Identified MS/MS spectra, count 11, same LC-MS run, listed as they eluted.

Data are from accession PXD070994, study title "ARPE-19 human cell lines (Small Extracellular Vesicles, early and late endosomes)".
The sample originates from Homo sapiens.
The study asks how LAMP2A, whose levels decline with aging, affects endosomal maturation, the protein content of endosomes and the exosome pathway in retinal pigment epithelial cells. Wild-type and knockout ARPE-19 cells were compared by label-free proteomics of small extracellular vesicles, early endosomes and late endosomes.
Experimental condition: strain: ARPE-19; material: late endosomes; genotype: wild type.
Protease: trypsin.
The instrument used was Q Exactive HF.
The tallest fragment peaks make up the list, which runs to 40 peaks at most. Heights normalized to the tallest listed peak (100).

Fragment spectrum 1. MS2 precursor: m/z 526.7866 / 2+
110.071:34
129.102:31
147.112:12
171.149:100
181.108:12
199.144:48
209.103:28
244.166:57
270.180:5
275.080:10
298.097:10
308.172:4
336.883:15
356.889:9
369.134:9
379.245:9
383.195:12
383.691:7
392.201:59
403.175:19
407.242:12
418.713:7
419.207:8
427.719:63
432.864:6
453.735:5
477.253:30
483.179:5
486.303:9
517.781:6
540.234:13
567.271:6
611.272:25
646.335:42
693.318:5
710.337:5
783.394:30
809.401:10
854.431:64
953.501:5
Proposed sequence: VVAHC[+57.0215]NKPK
Conf.: high, 99%
Intensity explained: 90% | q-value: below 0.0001 | Residues the ladder does not order: N6-K7
Labelled peaks:
110.071:34 = imm H
129.102:31 = y1-H2O
147.112:12 = y1
171.149:100 = a2
181.108:12 = internal-AH-CO
199.144:48 = b2
209.103:28 = internal-AH
244.166:57 = y2
270.180:5 = b3
275.080:10 = internal-C[+57.0215]N
298.097:10 = internal-HC[+57.0215]
308.172:4 = internal-VAH
336.883:15 = ?
356.889:9 = ?
369.134:9 = internal-AHC[+57.0215]
379.245:9 = a4
383.195:12 = ?
383.691:7 = y6-NH3 2+
392.201:59 = y6 2+
403.175:19 = internal-C[+57.0215]NK
407.242:12 = b4
418.713:7 = ?
419.207:8 = y7-NH3 2+
427.719:63 = y7 2+
432.864:6 = ?
453.735:5 = b8 2+
477.253:30 = y8 2+
483.179:5 = internal-AHC[+57.0215]N
486.303:9 = y4
517.781:6 = p-H2O 2+
540.234:13 = internal-HC[+57.0215]NK
567.271:6 = b5
611.272:25 = ?
646.335:42 = y5
693.318:5 = ?
710.337:5 = ?
783.394:30 = y6
809.401:10 = b7
854.431:64 = y7
953.501:5 = y8

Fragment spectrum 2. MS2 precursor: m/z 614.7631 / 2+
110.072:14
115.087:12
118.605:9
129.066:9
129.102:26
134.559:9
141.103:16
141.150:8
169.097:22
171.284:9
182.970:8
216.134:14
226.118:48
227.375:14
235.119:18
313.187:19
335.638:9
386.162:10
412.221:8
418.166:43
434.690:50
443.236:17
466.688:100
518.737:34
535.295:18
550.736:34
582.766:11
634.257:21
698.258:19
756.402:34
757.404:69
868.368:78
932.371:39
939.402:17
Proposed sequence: GAPAPHC[+57.0215]EM[+15.9949]SR
Conf.: high, 99%
Intensity explained: 59% | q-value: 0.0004 | Residues the ladder does not order: G1-A2, C7-R11
Labelled peaks:
110.072:14 = imm H
115.087:12 = ?
118.605:9 = ?
129.066:9 = b2
129.102:26 = ?
134.559:9 = ?
141.103:16 = ?
141.150:8 = ?
169.097:22 = ?
171.284:9 = ?
182.970:8 = ?
216.134:14 = ?
226.118:48 = b3
227.375:14 = ?
235.119:18 = ?
313.187:19 = ?
335.638:9 = ?
386.162:10 = y6-CH4SO 2+
412.221:8 = ?
418.166:43 = y6 2+
434.690:50 = y7-CH4SO 2+
443.236:17 = ?
466.688:100 = y7 2+
518.737:34 = y9-CH4SO 2+
535.295:18 = ?
550.736:34 = y9 2+
582.766:11 = p-CH4SO 2+
634.257:21 = y5-CH4SO
698.258:19 = y5
756.402:34 = ?
757.404:69 = ?
868.368:78 = y7-CH4SO
932.371:39 = y7
939.402:17 = ?

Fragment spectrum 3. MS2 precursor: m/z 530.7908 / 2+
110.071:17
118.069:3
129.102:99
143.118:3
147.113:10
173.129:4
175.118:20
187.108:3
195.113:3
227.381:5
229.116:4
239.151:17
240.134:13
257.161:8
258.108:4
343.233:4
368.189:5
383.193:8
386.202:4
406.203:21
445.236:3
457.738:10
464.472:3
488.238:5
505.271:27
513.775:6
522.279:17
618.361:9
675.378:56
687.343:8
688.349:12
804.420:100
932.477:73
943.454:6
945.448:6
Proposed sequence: KQEGIVGSSR
Conf.: high, 99%
Intensity explained: 65% | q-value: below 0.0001 | Residues the ladder does not order: G7-S9
Labelled peaks:
110.071:17 = ?
118.069:3 = ?
129.102:99 = ?
143.118:3 = ?
147.113:10 = ?
173.129:4 = ?
175.118:20 = y1
187.108:3 = ?
195.113:3 = ?
227.381:5 = ?
229.116:4 = ?
239.151:17 = b2-H2O
240.134:13 = b2-NH3
257.161:8 = b2
258.108:4 = internal-QE
343.233:4 = ?
368.189:5 = b3-H2O
383.193:8 = ?
386.202:4 = b3
406.203:21 = y4
445.236:3 = ?
457.738:10 = y9-H2O 2+
464.472:3 = ?
488.238:5 = y5-NH3
505.271:27 = y5
513.775:6 = ?
522.279:17 = p-NH3 2+
618.361:9 = y6
675.378:56 = y7
687.343:8 = ?
688.349:12 = ?
804.420:100 = y8
932.477:73 = y9
943.454:6 = ?
945.448:6 = ?

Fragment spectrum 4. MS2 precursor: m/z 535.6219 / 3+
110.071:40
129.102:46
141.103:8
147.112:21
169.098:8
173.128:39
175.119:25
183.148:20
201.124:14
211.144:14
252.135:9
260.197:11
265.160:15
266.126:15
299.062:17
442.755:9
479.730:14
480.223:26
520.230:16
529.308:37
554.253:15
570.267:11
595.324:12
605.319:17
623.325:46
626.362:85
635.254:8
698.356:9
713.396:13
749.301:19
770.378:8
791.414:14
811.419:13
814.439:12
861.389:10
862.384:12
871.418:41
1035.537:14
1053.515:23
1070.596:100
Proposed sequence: RPAGPGSPATSPPASVR
Conf.: fairly high, 90%
Intensity explained: 30% | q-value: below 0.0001 | Residues the ladder does not order: R1-S7, P8-A9, P13-V16
Labelled peaks:
110.071:40 = ?
129.102:46 = ?
141.103:8 = ?
147.112:21 = ?
169.098:8 = ?
173.128:39 = ?
175.119:25 = y1
183.148:20 = ?
201.124:14 = ?
211.144:14 = ?
252.135:9 = ?
260.197:11 = ?
265.160:15 = y5 2+
266.126:15 = ?
299.062:17 = ?
442.755:9 = ?
479.730:14 = ?
480.223:26 = ?
520.230:16 = ?
529.308:37 = y5
554.253:15 = ?
570.267:11 = ?
595.324:12 = ?
605.319:17 = b7-H2O
623.325:46 = b7
626.362:85 = y6
635.254:8 = ?
698.356:9 = ?
713.396:13 = y7
749.301:19 = ?
770.378:8 = ?
791.414:14 = b9
811.419:13 = ?
814.439:12 = y8
861.389:10 = ?
862.384:12 = ?
871.418:41 = ?
1035.537:14 = ?
1053.515:23 = ?
1070.596:100 = ?

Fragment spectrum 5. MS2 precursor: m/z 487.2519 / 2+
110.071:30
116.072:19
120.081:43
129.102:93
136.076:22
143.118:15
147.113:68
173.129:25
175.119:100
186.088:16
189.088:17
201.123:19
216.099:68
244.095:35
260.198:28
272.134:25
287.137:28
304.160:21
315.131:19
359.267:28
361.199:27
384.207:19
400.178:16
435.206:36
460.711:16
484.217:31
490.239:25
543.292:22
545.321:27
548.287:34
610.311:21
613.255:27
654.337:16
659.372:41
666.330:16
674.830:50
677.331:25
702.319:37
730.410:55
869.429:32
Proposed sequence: NEANADVLK
Conf.: high, 99%
Intensity explained: 38% | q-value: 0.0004 | Residues the ladder does not order: N1-E2, A5-D6
Labelled peaks:
110.071:30 = ?
116.072:19 = ?
120.081:43 = ?
129.102:93 = y1-H2O
136.076:22 = ?
143.118:15 = ?
147.113:68 = y1
173.129:25 = ?
175.119:100 = ?
186.088:16 = ?
189.088:17 = ?
201.123:19 = ?
216.099:68 = a2
244.095:35 = b2
260.198:28 = y2
272.134:25 = ?
287.137:28 = a3
304.160:21 = ?
315.131:19 = b3
359.267:28 = y3
361.199:27 = ?
384.207:19 = ?
400.178:16 = ?
435.206:36 = ?
460.711:16 = ?
484.217:31 = ?
490.239:25 = ?
543.292:22 = ?
545.321:27 = y5
548.287:34 = ?
610.311:21 = ?
613.255:27 = ?
654.337:16 = ?
659.372:41 = y6
666.330:16 = ?
674.830:50 = ?
677.331:25 = ?
702.319:37 = ?
730.410:55 = y7
869.429:32 = ?

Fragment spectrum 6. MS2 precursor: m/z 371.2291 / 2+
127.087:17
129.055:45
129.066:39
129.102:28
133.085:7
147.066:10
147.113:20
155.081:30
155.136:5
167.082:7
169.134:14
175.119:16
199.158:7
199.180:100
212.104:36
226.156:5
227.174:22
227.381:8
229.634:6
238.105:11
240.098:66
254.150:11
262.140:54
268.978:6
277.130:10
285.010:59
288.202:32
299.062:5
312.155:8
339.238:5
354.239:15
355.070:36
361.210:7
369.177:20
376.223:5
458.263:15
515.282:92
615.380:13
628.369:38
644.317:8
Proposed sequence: LLGPVDK
Conf.: high, 99%
Intensity explained: 45% | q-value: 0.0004 | Residues the ladder does not order: none
Labelled peaks:
127.087:17 = ?
129.055:45 = ?
129.066:39 = ?
129.102:28 = y1-H2O
133.085:7 = ?
147.066:10 = ?
147.113:20 = y1
155.081:30 = ?
155.136:5 = ?
167.082:7 = ?
169.134:14 = ?
175.119:16 = ?
199.158:7 = ?
199.180:100 = a2
212.104:36 = ?
226.156:5 = ?
227.174:22 = b2
227.381:8 = ?
229.634:6 = y4 2+
238.105:11 = ?
240.098:66 = ?
254.150:11 = internal-GPV
262.140:54 = y2
268.978:6 = ?
277.130:10 = ?
285.010:59 = ?
288.202:32 = ?
299.062:5 = ?
312.155:8 = internal-PVD
339.238:5 = ?
354.239:15 = ?
355.070:36 = ?
361.210:7 = y3
369.177:20 = internal-GPVD
376.223:5 = ?
458.263:15 = y4
515.282:92 = y5
615.380:13 = ?
628.369:38 = y6
644.317:8 = ?

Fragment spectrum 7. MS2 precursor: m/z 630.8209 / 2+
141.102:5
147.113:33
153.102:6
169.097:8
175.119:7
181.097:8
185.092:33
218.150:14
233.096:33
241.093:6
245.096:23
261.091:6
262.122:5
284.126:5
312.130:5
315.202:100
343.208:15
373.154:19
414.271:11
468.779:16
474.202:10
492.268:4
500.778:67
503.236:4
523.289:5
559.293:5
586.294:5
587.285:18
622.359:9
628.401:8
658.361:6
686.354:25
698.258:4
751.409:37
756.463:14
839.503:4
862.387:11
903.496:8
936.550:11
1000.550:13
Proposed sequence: EMPM[+15.9949]QTLVPAK
Conf.: high, 99%
Intensity explained: 72% | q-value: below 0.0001 | Residues the ladder does not order: E1-M2, T6-L7
Labelled peaks:
141.102:5 = internal-PA-CO
147.113:33 = y1
153.102:6 = ?
169.097:8 = internal-PA
175.119:7 = ?
181.097:8 = ?
185.092:33 = ?
218.150:14 = y2
233.096:33 = a2
241.093:6 = ?
245.096:23 = internal-PM[+15.9949]
261.091:6 = b2
262.122:5 = ?
284.126:5 = ?
312.130:5 = ?
315.202:100 = y3
343.208:15 = ?
373.154:19 = internal-PM[+15.9949]Q
414.271:11 = y4
468.779:16 = y9-CH4SO 2+
474.202:10 = internal-PM[+15.9949]QT
492.268:4 = y9-NH3 2+
500.778:67 = y9 2+
503.236:4 = ?
523.289:5 = ?
559.293:5 = ?
586.294:5 = ?
587.285:18 = internal-PM[+15.9949]QTL
622.359:9 = ?
628.401:8 = y6
658.361:6 = ?
686.354:25 = internal-PM[+15.9949]QTLV
698.258:4 = ?
751.409:37 = ?
756.463:14 = y7
839.503:4 = y8-CH4SO
862.387:11 = ?
903.496:8 = y8
936.550:11 = y9-CH4SO
1000.550:13 = y9

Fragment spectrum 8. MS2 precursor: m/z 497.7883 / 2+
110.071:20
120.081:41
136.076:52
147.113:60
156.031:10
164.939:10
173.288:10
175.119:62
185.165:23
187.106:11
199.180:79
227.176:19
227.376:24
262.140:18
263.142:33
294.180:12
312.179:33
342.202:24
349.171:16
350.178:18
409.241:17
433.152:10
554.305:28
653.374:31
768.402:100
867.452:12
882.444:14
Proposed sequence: LIDVIEHR
Conf.: high, 99%
Intensity explained: 50% | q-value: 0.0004 | Residues the ladder does not order: I5-E6
Labelled peaks:
110.071:20 = imm H
120.081:41 = ?
136.076:52 = ?
147.113:60 = ?
156.031:10 = ?
164.939:10 = ?
173.288:10 = ?
175.119:62 = y1
185.165:23 = ?
187.106:11 = ?
199.180:79 = a2
227.176:19 = b2
227.376:24 = ?
262.140:18 = ?
263.142:33 = ?
294.180:12 = ?
312.179:33 = y2
342.202:24 = b3
349.171:16 = ?
350.178:18 = ?
409.241:17 = ?
433.152:10 = ?
554.305:28 = y4
653.374:31 = y5
768.402:100 = y6
867.452:12 = ?
882.444:14 = ?

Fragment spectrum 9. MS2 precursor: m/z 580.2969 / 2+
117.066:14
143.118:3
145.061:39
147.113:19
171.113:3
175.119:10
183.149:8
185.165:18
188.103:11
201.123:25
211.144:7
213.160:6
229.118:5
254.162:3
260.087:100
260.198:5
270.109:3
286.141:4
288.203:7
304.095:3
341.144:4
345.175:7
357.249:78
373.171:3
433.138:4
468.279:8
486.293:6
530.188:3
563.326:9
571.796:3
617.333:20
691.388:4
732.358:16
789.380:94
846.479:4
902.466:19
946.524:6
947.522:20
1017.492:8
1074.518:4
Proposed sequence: [-17.0265]-QSAAQQGAFLR
Conf.: fairly high, 90%
Intensity explained: 6% | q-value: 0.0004 | Residues the ladder does not order: Q1-A3, G7-F9
Labelled peaks:
117.066:14 = ?
143.118:3 = ?
145.061:39 = ?
147.113:19 = ?
171.113:3 = ?
175.119:10 = y1
183.149:8 = ?
185.165:18 = ?
188.103:11 = ?
201.123:25 = ?
211.144:7 = ?
213.160:6 = ?
229.118:5 = ?
254.162:3 = ?
260.087:100 = ?
260.198:5 = ?
270.109:3 = b3
286.141:4 = ?
288.203:7 = y2
304.095:3 = ?
341.144:4 = b4
345.175:7 = ?
357.249:78 = ?
373.171:3 = ?
433.138:4 = ?
468.279:8 = ?
486.293:6 = ?
530.188:3 = ?
563.326:9 = y5
571.796:3 = ?
617.333:20 = ?
691.388:4 = y6
732.358:16 = ?
789.380:94 = ?
846.479:4 = ?
902.466:19 = ?
946.524:6 = ?
947.522:20 = ?
1017.492:8 = ?
1074.518:4 = ?
Probably mixed in: SGDLGDMEPLK, 2+, precursor 581.28. Ions: b2 145.061, y1 147.113, b3 260.087, y2 260.198, y3 357.249, b4 373.171, y4 486.293, y5 617.333, y6 732.358, y7 789.380, y8 902.466, y9 1017.492, y10 1074.518

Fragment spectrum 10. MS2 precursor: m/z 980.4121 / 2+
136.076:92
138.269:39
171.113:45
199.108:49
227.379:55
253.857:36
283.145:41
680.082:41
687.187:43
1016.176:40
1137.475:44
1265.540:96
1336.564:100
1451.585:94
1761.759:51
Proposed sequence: TPYFDAGASC[+57.0215]TEQEMPR
Conf.: fairly high, 90%
Intensity explained: 60% | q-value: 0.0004 | Residues the ladder does not order: T1-P2, Y3-F4, G7-A8, S9-R17
Labelled peaks:
136.076:92 = imm Y
138.269:39 = ?
171.113:45 = a2
199.108:49 = b2
227.379:55 = ?
253.857:36 = ?
283.145:41 = ?
680.082:41 = ?
687.187:43 = ?
1016.176:40 = ?
1137.475:44 = y9
1265.540:96 = y11
1336.564:100 = y12
1451.585:94 = y13
1761.759:51 = ?

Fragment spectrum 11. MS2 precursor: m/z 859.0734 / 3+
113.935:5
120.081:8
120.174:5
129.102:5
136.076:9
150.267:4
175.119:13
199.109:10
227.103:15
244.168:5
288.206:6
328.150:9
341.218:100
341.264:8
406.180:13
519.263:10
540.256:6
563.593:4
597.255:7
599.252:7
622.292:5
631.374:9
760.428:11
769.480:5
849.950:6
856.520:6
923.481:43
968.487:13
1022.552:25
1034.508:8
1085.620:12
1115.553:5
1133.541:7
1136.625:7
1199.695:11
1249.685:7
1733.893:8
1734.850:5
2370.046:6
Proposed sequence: [-17.0265]-QASPETSASPDGSQNLVYETELLR
Conf.: fairly high, 90%
Intensity explained: 33% | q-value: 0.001 | Residues the ladder does not order: Q1-T6, S7-S9, P10-Q14, N15-L16, T20-L22
Labelled peaks:
113.935:5 = ?
120.081:8 = ?
120.174:5 = ?
129.102:5 = ?
136.076:9 = imm Y
150.267:4 = ?
175.119:13 = y1
199.109:10 = ?
227.103:15 = ?
244.168:5 = ?
288.206:6 = y2
328.150:9 = internal-PET
341.218:100 = ?
341.264:8 = ?
406.180:13 = ?
519.263:10 = ?
540.256:6 = ?
563.593:4 = ?
597.255:7 = b6
599.252:7 = ?
622.292:5 = ?
631.374:9 = y5
760.428:11 = y6
769.480:5 = ?
849.950:6 = ?
856.520:6 = ?
923.481:43 = y7
968.487:13 = ?
1022.552:25 = y8
1034.508:8 = ?
1085.620:12 = ?
1115.553:5 = ?
1133.541:7 = ?
1136.625:7 = ?
1199.695:11 = ?
1249.685:7 = y10
1733.893:8 = y15
1734.850:5 = ?
2370.046:6 = ?